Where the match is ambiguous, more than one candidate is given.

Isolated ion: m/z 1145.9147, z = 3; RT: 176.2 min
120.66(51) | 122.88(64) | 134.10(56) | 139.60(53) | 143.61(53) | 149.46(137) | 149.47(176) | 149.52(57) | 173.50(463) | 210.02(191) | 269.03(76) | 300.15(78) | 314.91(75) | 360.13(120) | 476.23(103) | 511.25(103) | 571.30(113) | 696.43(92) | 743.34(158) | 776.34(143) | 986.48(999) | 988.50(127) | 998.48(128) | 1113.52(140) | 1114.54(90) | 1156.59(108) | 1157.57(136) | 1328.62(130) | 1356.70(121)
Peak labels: 476.23 y4 | 776.34 y7 | 986.48 y9 | 1156.59 y11 | 1356.70 y13 | 300.15 b3 | 743.34 b7 | 998.48 b10 | 1113.52 b11 | 511.25 internal PLGQD
ID: ALDRN(deam)GDGVVDIGELQQGLQSLGIPLGQDAEEK [likely]

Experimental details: This sample is of Mus musculus origin. Protease used: trypsin. Data were collected with HCD fragmentation on Orbitrap Fusion Lumos.